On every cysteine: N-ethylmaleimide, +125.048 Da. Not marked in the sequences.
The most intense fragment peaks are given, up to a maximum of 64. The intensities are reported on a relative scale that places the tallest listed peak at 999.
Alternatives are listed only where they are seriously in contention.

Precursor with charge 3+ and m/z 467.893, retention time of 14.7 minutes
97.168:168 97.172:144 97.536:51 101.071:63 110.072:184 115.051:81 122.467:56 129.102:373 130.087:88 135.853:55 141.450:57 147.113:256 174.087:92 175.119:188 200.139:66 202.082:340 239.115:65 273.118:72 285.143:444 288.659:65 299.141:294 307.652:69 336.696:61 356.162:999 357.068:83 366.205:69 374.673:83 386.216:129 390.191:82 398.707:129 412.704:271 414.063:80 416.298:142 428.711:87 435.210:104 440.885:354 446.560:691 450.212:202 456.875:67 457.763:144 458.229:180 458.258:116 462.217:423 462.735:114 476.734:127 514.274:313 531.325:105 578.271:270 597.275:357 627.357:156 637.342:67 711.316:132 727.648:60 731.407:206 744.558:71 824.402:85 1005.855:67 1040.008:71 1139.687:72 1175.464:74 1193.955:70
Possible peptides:
1. SDRTHNLQQM[Oxidation]R, 99%
PTMs: oxidation on M10; Calculated mass: 1400.6579 Da; Share of listed intensity explained: 48%; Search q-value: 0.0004; Protein match: Nuclear pore complex protein Nup154 (Nup154, Q9V463); Measured neutral mass: 1400.657 Da
Marked peaks:
97.168 168 unassigned
97.172 144 unassigned
97.536 51 unassigned
101.071 63 imm. Q
110.072 184 imm. H
115.051 81 unassigned
122.467 56 unassigned
129.102 373 unassigned
130.087 88 unassigned
135.853 55 unassigned
141.450 57 unassigned
147.113 256 unassigned
174.087 92 unassigned
175.119 188 y1
200.139 66 unassigned
202.082 340 unassigned
239.115 65 unassigned
273.118 72 unassigned
285.143 444 unassigned
288.659 65 unassigned
299.141 294 b5^2
307.652 69 unassigned
336.696 61 unassigned
356.162 999 b6^2
357.068 83 unassigned
366.205 69 unassigned
374.673 83 unassigned
386.216 129 y3-CH4SO
390.191 82 unassigned
398.707 129 unassigned
412.704 271 b7^2
414.063 80 unassigned
416.298 142 unassigned
428.711 87 unassigned
435.210 104 unassigned
440.885 354 unassigned
446.560 691 p-CH4SO^3
450.212 202 y3
456.875 67 unassigned
457.763 144 unassigned
458.229 180 unassigned
458.258 116 unassigned
462.217 423 p-NH3^3
462.735 114 unassigned
476.734 127 b8^2
514.274 313 y4-CH4SO
531.325 105 unassigned
578.271 270 y4
597.275 357 b5
627.357 156 y5-CH4SO
637.342 67 unassigned
711.316 132 b6
727.648 60 unassigned
731.407 206 unassigned
744.558 71 unassigned
824.402 85 b7
1005.855 67 unassigned
1040.008 71 unassigned
1139.687 72 unassigned
1175.464 74 unassigned
1193.955 70 unassigned

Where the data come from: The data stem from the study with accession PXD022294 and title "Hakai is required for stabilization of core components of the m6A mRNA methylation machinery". The analysed material came from Drosophila melanogaster. Recorded for this sample: strain: S2R+; material: cells; genotype: control knockdown (lacZ dsRNA). Digestion enzyme: trypsin. The mass spectrometer used was Q Exactive Plus, with HCD as the fragmentation method.